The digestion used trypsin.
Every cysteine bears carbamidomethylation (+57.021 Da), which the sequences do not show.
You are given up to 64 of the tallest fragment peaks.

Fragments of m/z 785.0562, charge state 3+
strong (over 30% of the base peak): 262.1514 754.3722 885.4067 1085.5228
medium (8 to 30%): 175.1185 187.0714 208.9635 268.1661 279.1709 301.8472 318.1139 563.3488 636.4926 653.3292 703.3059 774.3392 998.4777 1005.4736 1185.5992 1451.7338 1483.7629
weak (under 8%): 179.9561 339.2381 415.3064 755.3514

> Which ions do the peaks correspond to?
175.1185 y(1) +R, 262.1514 y(2) +S, 653.3292 y(5) +YLD, 754.3722 y(6) +T, 885.4067 y(7) +M, 998.4777 y(8) +L, 1085.5228 y(9) +S, 1451.7338 y(13), 187.0714 b(2) +DA, 318.1139 b(3) +M, 703.3059 b(7), 774.3392 b(8) +A, 268.1661 internal PGL

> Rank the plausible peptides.
DAMASQVAQPGLVSLMTYLDSR
Match confidence: 0.99
Other candidates: none in contention

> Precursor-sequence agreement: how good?
Calculated m/z 785.0557 implies an error of +0.6 ppm.